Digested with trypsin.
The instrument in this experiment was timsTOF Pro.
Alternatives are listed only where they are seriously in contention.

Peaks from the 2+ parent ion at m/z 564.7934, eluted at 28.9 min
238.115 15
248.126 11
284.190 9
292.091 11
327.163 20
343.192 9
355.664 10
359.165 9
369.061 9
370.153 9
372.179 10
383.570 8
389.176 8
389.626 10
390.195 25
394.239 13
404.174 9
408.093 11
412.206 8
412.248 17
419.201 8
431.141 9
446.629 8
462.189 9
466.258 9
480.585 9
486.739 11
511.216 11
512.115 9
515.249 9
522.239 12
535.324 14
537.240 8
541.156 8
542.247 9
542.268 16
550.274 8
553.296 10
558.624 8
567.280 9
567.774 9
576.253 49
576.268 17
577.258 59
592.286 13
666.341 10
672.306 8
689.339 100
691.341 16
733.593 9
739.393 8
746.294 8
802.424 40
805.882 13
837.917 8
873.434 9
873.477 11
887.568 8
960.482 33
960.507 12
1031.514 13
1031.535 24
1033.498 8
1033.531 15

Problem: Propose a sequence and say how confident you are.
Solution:
#1 PASALLGEENK (0.99)

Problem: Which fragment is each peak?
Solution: 689.339: y6 | 802.424: y7 | 390.195: y3 | 1031.535: y10 | 327.163: b4 | 576.268: y5 | 238.115: b3-H2O | 535.324: b6-H2O | 960.507: y9 | 873.477: y8 | 372.179: y3-H2O | 739.393: b8 | 672.306: y6-NH3